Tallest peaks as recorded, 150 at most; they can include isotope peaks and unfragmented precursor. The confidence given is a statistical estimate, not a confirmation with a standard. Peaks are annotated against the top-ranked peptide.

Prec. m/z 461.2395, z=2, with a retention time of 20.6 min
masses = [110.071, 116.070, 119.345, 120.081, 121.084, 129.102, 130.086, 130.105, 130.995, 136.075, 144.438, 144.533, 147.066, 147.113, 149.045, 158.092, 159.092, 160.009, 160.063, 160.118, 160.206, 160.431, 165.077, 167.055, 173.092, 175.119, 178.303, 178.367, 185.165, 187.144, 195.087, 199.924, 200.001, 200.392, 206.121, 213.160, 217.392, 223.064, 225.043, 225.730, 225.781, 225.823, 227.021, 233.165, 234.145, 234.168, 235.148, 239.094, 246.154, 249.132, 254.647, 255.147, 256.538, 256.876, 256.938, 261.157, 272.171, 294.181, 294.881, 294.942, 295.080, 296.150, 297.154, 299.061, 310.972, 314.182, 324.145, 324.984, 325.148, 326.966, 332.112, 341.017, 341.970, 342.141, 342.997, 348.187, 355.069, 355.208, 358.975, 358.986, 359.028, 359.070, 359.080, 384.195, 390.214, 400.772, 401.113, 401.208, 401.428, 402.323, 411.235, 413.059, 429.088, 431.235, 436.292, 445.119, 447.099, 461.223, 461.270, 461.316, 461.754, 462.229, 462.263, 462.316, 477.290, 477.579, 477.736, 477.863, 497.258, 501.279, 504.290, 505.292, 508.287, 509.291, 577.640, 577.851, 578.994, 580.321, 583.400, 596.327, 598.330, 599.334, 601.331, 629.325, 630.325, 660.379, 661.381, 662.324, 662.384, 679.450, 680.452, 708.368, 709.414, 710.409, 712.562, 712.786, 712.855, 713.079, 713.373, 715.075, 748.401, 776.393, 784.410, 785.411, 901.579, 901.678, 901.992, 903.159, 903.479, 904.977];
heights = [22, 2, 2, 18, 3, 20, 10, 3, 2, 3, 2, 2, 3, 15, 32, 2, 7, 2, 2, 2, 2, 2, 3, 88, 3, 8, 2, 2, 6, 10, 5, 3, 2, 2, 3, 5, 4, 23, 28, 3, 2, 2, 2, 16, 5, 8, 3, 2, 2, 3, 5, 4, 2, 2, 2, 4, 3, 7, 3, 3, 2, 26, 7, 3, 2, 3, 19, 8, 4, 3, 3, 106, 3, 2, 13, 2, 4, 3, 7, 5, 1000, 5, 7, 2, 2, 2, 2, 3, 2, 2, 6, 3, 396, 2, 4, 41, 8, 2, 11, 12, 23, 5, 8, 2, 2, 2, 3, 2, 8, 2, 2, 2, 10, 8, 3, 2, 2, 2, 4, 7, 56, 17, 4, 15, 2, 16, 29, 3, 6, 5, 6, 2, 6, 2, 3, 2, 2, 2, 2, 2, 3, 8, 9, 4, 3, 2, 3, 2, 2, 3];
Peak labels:
- y1 +R, 175.119
- y2 +P, 272.171
- y4 +TQ, 501.279
- y5 +P, 598.330
- y6 +W, 784.410
- b2 +HW, 324.145
- y1-NH3, 158.092
- y5-H2O, 580.321
- y6-NH3++, 384.195
- a2, 296.150
- Imm-H, 110.071
- Imm-W, 159.092
- a2 iso1, 297.154
- b2 iso1, 325.148
- y5 iso1, 599.334
- y6 iso1, 785.411
Proposed peptides:
1. HWPTQPR [about even, 60%]
2. another sequence or form [about even, 40%]
Observed mass: 920.464 Da

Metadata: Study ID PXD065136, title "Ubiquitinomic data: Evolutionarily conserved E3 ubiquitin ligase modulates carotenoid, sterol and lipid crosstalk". The analysed material came from Phaffia rhodozyma. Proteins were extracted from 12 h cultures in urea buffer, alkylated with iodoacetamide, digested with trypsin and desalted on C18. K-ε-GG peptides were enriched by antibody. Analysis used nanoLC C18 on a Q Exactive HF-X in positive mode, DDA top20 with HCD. Experimental condition: strain: CBS 6938; material: cells; time: 12 h culture; extract: K-ε-GG ubiquitin remnant peptide enrichment. Proteins were cut into peptides with trypsin. Spectra from Q Exactive HF-X, fragmentation method HCD.